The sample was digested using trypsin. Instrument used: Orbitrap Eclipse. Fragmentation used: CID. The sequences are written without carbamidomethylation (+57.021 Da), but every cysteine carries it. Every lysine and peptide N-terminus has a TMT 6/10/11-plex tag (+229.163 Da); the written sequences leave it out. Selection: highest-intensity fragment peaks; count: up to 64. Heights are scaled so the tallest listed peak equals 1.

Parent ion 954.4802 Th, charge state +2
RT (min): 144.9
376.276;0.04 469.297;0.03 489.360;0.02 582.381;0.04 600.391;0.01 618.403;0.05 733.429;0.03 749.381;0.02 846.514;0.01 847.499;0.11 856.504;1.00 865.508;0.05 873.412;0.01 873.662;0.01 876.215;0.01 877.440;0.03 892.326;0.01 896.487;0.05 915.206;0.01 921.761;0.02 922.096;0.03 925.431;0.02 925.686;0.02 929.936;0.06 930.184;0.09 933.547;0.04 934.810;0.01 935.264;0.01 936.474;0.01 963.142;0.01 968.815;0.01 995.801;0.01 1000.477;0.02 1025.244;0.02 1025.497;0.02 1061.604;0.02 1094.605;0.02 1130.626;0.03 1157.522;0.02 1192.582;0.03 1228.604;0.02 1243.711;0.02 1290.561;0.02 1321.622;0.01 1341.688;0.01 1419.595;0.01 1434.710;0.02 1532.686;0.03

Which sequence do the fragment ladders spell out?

Precursor: m/z 954.4802; charge: 2+; neutral mass: 1906.946 Da.

The y ions, taken from the C-terminus, build up from water plus a proton (19.018):
y1 376.276: +357.258 = K(+229.16)
y2 489.360: +113.084 = L/I
y3 618.403: +129.043 = E
y4 733.429: +115.026 = D
y5 846.514: +113.085 = L/I
y6 933.547: +87.033 = S
y7 1061.604: +128.057 = Q
y8 1228.604: +167.000 = S(+79.97)
y9 1341.688: +113.084 = L/I
Last y ion to MH+: 566.27 = an unresolved gap

Starting from a proton (1.007), the b series reads from the N-terminus:
b? 1290.561: +1289.554 = an unresolved gap
b? 1419.595: +129.034 = E
b? 1532.686: +113.091 = L/I
Between the last b ion and the whole peptide (MH+ - H2O): 357.26 = K(+229.16)

What the steps support is <566.27>LS[Phospho]QSLDELK; they leave the rest open. L is written for L/I.

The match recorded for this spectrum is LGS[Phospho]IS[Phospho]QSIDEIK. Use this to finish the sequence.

566.27 = [TMT6plex]-LGS[Phospho] (calculated 566.267)
Total: 1906.946 Da calculated, 1906.946 Da from the precursor.

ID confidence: 0.99
Interpreted peaks: 376.276 -> y1, 489.360 -> y2, 618.403 -> y3, 733.429 -> y4, 846.514 -> y5, 933.547 -> y6, 1061.604 -> y7, 1228.604 -> y8, 1341.688 -> y9, 1290.561 -> b9, 1419.595 -> b10, 1532.686 -> b11, 600.391 -> y3-H2O, 1130.626 -> y8-H3PO4, 1243.711 -> y9-H3PO4, 469.297 -> b3-H3PO4, 582.381 -> b4-H3PO4, 749.381 -> b5-H3PO4, 877.440 -> b6-H3PO4, 1157.522 -> b8-H2O, 1192.582 -> b9-H3PO4, 1321.622 -> b10-H3PO4, 1434.710 -> b11-H3PO4